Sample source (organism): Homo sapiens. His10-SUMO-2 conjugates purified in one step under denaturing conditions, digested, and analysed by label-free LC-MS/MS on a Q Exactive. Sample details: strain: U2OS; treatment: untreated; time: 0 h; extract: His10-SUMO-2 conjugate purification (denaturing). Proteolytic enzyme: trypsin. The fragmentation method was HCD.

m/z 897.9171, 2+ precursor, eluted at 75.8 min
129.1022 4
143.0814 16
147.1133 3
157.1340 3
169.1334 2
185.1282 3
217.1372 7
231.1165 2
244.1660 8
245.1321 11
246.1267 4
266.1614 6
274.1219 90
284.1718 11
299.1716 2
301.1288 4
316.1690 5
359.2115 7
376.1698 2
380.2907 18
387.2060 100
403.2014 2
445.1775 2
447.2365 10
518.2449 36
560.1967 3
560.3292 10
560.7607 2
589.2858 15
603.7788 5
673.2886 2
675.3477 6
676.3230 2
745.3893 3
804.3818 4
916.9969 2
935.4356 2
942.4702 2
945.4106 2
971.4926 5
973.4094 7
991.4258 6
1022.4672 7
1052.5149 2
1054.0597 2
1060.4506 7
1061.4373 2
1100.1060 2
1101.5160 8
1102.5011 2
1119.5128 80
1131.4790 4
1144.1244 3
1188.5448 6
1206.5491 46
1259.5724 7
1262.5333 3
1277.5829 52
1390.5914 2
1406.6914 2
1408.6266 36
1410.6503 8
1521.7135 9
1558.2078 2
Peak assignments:
y1 +K	147.1133
y2 +H	284.1718
y3 +Y	447.2365
y4 +L	560.3292
y5 +D	675.3477
y6 +E	804.3818
y7 +M	935.4356
y8 +S	1022.4672
y9 +P	1119.5128
y10 +S	1206.5491
y10^2	603.7788
y11 +A	1277.5829
y12 +M	1408.6266
y13 +L	1521.7135
b1 +[Carbamyl]-V	143.0814
b2 +M	274.1219
b3 +L	387.2060
b4 +M	518.2449
b5 +A	589.2858
b6 +S	676.3230
y1-H2O	129.1022
y2-H2O	266.1614
y9-H2O	1101.5160
y9-NH3	1102.5011
y10-H2O	1188.5448
y11-H2O	1259.5724
a2	246.1267
a3	359.2115
internal ML-CO	217.1372
internal ML	245.1321
internal YH	301.1288
internal LMA	316.1690
internal LMAS	403.2014
internal PSME	445.1775
internal PSMEDL	673.2886
Putative peptide: [Carbamyl]-VMLMASPSMEDLYHK
Confidence: almost certain, 99%
Chemical formula: C77H123N19O24S3
Backbone bonds with an ion: 14 of 14
Source protein: Cell division cycle and apoptosis regulator protein 1 (CCAR1, Q8IX12)
Residues whose order the peaks leave open: none